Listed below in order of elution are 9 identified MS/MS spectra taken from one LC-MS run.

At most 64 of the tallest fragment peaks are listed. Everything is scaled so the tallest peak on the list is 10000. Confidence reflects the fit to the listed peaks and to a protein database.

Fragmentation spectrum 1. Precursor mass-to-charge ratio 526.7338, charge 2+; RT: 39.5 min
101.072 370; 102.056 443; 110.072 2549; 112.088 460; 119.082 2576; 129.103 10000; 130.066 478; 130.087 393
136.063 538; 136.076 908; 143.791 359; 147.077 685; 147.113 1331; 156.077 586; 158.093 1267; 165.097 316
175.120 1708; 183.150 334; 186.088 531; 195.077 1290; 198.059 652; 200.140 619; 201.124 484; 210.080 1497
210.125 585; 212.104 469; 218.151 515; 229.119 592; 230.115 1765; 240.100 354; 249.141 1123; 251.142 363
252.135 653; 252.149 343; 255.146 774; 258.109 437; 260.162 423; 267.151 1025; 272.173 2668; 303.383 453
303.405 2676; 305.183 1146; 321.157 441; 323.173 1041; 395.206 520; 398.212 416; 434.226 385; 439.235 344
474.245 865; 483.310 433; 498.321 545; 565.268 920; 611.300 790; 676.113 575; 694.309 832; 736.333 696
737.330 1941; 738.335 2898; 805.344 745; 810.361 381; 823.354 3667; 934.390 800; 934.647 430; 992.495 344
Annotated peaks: 147.113 -> y(1) +K, 218.151 -> y(2) +A, 305.183 -> y(3) +S, 434.226 -> y(4) +E, 565.268 -> y(5) +M, 694.309 -> y(6) +E, 823.354 -> y(7) +E, 230.115 -> b(2) +TQ, 129.103 -> y(1)-H2O, 130.087 -> y(1)-NH3, 200.140 -> y(2)-H2O, 201.124 -> y(2)-NH3, 805.344 -> y(7)-H2O, 934.390 -> y(8)-NH3, 212.104 -> b(2)-H2O, 101.072 -> Q immonium, 102.056 -> E immonium
First choice: TQEEMESAK, probability 99%
Modifications: none; Mass error: +3.7 ppm; Cleavages seen: 7 of 8; Taxon: Drosophila melanogaster

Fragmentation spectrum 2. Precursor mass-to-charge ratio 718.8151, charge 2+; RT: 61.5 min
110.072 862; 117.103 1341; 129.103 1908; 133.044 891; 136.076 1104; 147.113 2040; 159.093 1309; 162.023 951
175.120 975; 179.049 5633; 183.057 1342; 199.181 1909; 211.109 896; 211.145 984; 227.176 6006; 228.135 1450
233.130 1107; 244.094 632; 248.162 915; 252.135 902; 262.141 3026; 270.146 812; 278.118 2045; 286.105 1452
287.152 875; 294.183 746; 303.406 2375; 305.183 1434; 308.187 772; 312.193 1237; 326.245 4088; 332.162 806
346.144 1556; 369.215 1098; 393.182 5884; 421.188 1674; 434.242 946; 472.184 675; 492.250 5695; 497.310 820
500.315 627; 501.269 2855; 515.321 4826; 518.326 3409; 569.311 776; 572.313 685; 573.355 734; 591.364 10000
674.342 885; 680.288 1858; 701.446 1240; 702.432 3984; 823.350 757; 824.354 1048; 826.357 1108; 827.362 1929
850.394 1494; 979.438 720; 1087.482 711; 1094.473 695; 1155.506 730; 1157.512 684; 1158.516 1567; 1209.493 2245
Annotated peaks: 147.113 -> y(1) +K, 421.188 -> y(3) +NC(+57.02), 680.288 -> y(5) +C(+57.02)V, 850.394 -> y(7) +GI, 979.438 -> y(8) +E, 1094.473 -> y(9) +D, 1209.493 -> y(10) +D, 228.135 -> b(2) +VQ, 129.103 -> y(1)-H2O, 211.109 -> b(2)-NH3, 133.044 -> C(cam) immonium
First choice: VQDDEGIC(+57.02)VNC(+57.02)K, probability 90%
Modifications: carbamidomethylation on C8 and carbamidomethylation on C11; Mass error: +5.9 ppm; Cleavages seen: 7 of 11

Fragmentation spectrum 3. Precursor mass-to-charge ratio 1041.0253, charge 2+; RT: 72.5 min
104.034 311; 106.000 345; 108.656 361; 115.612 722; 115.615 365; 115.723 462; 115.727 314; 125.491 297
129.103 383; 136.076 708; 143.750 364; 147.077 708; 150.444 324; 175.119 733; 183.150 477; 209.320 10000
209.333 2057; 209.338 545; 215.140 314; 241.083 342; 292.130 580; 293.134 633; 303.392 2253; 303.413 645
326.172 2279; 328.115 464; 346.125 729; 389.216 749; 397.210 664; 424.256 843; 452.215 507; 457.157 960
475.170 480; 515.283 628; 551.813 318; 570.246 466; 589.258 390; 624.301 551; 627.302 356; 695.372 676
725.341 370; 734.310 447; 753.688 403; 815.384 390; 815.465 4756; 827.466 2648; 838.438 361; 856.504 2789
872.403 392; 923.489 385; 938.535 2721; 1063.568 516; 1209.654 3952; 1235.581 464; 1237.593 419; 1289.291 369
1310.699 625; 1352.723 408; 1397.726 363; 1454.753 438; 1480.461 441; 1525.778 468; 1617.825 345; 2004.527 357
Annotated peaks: 147.077 -> y(1) +Q, 515.283 -> y(5), 938.535 -> y(9), 1209.654 -> y(12) +PSS, 1310.699 -> y(13) +T, 1397.726 -> y(14) +S, 1454.753 -> y(15) +G, 1525.778 -> y(16) +A, 627.302 -> b(6), 872.403 -> b(9) +GST
First choice: TEPLDAGSTPSSPPTKPVTAQ, probability 90%
Modifications: none; Mass error: +1.7 ppm; Cleavages seen: 8 of 20; Taxon: Drosophila melanogaster

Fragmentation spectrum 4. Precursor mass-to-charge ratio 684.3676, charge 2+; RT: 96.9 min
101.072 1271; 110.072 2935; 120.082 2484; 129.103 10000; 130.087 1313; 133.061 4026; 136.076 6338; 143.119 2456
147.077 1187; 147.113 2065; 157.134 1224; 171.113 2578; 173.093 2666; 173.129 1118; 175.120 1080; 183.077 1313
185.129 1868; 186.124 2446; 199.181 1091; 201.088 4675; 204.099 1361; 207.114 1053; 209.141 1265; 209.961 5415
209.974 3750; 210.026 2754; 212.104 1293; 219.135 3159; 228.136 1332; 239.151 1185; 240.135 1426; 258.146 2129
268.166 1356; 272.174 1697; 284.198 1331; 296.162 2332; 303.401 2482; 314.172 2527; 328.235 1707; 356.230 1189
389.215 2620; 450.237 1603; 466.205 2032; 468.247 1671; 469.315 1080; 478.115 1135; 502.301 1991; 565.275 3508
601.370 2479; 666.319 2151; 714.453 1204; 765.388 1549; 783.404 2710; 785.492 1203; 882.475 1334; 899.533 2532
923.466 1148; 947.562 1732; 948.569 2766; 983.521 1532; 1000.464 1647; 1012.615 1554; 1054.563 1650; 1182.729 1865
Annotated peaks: 219.135 -> y(2) +SL, 783.404 -> y(8), 882.475 -> y(9) +V, 983.521 -> y(10) +T, 1054.563 -> y(11) +A, 201.088 -> b(2) +EA, 314.172 -> b(3) +L, 765.388 -> y(8)-H2O, 183.077 -> b(2)-H2O, 296.162 -> b(3)-H2O, 468.247 -> b(5)-H2O, 173.093 -> a(2), 228.136 -> internal VGA, 240.135 -> internal TVG-H2O, 258.146 -> internal TVG, 110.072 -> H immonium
First choice: EALATVGAEHAVSL, probability 90%
Modifications: none; Mass error: +8.3 ppm; Cleavages seen: 6 of 13; Taxon: Drosophila melanogaster

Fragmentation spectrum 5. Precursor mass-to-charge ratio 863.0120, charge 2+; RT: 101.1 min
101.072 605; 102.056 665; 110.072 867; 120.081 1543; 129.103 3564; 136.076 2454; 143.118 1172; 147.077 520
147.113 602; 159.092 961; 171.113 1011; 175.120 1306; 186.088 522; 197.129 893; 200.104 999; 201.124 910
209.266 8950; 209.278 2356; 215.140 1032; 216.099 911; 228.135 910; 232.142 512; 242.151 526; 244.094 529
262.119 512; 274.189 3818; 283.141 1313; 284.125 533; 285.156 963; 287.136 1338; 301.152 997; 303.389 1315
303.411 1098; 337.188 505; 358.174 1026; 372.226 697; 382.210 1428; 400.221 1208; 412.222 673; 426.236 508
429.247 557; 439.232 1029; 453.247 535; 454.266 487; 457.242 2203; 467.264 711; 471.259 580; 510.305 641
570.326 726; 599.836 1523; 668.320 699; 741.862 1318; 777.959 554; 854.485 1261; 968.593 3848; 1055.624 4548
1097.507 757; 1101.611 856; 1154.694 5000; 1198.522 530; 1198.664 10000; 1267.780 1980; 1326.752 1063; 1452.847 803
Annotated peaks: 175.120 -> y(1) +R, 274.189 -> y(2) +V, 968.593 -> y(8), 1055.624 -> y(9) +S, 1154.694 -> y(10) +V, 1267.780 -> y(11) +I, 1452.847 -> y(14) +GGA, 171.113 -> b(2) +AV, 457.242 -> b(6), 570.326 -> b(7) +I, 439.232 -> b(6)-H2O, 143.118 -> a(2), 429.247 -> a(6), 186.088 -> internal GGA, 216.099 -> internal TGG, 242.151 -> internal GAI, 287.136 -> internal TGGA, 412.222 -> internal VSPQ, 426.236 -> internal SPQL, 101.072 -> Q immonium
First choice: AVTGGAIVSPQLIKDVR as its M+1 isotope, probability 98%
Modifications: none; Cleavages seen: 8 of 16; Taxon: Drosophila melanogaster

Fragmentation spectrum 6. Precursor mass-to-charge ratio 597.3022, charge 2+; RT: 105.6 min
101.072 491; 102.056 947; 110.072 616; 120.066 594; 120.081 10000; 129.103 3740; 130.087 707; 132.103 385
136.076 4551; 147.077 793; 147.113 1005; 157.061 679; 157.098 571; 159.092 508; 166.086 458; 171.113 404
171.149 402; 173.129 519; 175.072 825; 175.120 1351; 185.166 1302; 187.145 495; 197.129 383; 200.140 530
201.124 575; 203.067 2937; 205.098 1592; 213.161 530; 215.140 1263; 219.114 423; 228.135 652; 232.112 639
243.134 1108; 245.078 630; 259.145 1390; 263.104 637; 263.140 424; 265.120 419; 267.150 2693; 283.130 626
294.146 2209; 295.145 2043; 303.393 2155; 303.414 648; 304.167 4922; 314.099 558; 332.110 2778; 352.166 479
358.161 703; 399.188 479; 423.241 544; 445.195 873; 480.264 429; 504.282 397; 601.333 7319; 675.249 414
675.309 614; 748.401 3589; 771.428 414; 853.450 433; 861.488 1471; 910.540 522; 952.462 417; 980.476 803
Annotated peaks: 175.120 -> y(1) +R, 304.167 -> y(2) +E, 504.282 -> y(4) +SL, 601.333 -> y(5) +P, 748.401 -> y(6) +F, 861.488 -> y(7) +L, 203.067 -> b(2) +SD, 332.110 -> b(3) +E, 445.195 -> b(4) +L, 314.099 -> b(3)-H2O, 175.072 -> a(2), 173.129 -> internal SL-CO, 201.124 -> internal SL, 215.140 -> internal EL-CO, 243.134 -> internal EL, 245.078 -> internal DE, 358.161 -> internal DEL, 102.056 -> E immonium, 120.081 -> F immonium
First choice: SDELFPSLER as its M+1 isotope, probability 99%
Modifications: none; Cleavages seen: 7 of 9; Taxon: Drosophila melanogaster

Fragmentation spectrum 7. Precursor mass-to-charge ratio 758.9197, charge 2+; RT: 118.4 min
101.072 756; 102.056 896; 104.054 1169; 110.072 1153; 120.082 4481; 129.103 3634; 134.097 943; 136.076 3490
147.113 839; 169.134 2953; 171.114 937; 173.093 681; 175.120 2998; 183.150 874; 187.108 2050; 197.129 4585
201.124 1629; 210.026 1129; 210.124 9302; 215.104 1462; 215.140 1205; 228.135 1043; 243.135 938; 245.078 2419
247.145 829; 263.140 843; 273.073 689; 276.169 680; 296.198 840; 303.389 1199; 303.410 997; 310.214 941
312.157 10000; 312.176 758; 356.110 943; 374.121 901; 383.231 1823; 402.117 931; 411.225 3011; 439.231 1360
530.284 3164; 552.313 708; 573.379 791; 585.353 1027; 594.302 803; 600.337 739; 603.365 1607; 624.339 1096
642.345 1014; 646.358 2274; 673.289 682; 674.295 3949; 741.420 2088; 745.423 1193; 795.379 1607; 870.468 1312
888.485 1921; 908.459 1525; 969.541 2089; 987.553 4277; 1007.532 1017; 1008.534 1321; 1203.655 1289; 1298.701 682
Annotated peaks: 530.284 -> y(5), 243.135 -> b(2) +EL, 642.345 -> b(6), 741.420 -> b(7) +V, 888.485 -> b(8) +F, 987.553 -> b(9) +V, 1298.701 -> b(12) +PVD, 201.124 -> y(2)-H2O, 600.337 -> y(11)-H2O++, 624.339 -> b(6)-H2O, 870.468 -> b(8)-H2O, 969.541 -> b(9)-H2O, 102.056 -> a(1), 215.140 -> a(2), 296.198 -> internal VPV, 312.157 -> internal PVD, 411.225 -> internal VPVD, 120.082 -> F immonium
First choice: ELGDKVVFVPVDVT, probability 90%
Modifications: none; Mass error: +4.2 ppm; Cleavages seen: 6 of 13; Taxon: Drosophila melanogaster

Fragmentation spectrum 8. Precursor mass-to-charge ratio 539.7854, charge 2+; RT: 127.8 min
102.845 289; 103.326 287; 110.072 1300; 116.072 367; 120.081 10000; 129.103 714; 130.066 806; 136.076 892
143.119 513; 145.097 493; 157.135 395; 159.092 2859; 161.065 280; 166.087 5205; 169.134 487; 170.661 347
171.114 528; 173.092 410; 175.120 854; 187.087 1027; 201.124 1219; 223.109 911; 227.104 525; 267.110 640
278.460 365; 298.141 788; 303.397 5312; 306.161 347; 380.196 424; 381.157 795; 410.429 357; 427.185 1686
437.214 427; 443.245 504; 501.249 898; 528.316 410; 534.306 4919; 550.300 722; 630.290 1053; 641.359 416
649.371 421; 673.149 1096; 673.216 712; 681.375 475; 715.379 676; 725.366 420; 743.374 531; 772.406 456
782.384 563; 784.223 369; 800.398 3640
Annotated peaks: 166.087 -> y(1) +F, 715.379 -> y(6), 501.249 -> b(4), 630.290 -> b(5) +E, 743.374 -> b(6) +L, 800.398 -> b(7) +G, 725.366 -> b(6)-H2O, 782.384 -> b(7)-H2O, 223.109 -> a(2), 772.406 -> a(7), 143.119 -> internal LG-CO, 171.114 -> internal LG, 267.110 -> internal HE, 380.196 -> internal LHE, 437.214 -> internal HELG, 110.072 -> H immonium, 120.081 -> F immonium, 136.076 -> Y immonium
First choice: SYLHELGIF, probability 98%
Modifications: none; Mass error: +6.3 ppm; Cleavages seen: 6 of 8; Taxon: Drosophila melanogaster

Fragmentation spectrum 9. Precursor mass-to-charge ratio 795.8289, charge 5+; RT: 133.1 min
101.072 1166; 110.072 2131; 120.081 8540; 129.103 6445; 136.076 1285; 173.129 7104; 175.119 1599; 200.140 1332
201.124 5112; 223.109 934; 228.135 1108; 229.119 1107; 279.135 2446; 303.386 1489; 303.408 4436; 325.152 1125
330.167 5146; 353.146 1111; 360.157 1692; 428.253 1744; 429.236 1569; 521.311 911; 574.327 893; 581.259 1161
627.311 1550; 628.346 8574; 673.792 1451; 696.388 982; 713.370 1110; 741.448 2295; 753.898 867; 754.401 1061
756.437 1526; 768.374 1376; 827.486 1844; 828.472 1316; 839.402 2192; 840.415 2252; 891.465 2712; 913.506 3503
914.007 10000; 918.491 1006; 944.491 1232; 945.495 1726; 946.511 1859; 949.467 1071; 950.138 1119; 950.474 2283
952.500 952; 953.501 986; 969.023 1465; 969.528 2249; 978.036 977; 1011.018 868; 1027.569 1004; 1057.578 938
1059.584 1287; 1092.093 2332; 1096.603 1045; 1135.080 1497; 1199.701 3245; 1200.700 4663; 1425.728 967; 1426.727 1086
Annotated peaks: 175.119 -> y(1) +R, 628.346 -> y(5), 756.437 -> y(6) +K, 827.486 -> y(7) +A, 521.311 -> y(9)++ +TI, 969.023 -> y(17)++, 1096.603 -> y(20)++ +PGT, 950.138 -> y(25)+++, 696.388 -> b(13)++, 753.898 -> b(14)++ +D, 891.465 -> b(16)++ +FQ, 330.167 -> internal DTI, 101.072 -> Q immonium, 110.072 -> H immonium, 120.081 -> F immonium, 754.401 -> b(14)++ isotope, 950.474 -> y(25)+++ isotope, 969.528 -> y(17)++ isotope
First choice: TLLRLPAATSTHEDFQPGTLFHNVLGDTIAKPEQVR as its M+2 isotope, probability 85%
Modifications: none; Cleavages seen: 10 of 35; Taxon: Drosophila melanogaster

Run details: Organism(s): Drosophila melanogaster. Protease for the digest: trypsin. The spectra were recorded with HCD fragmentation.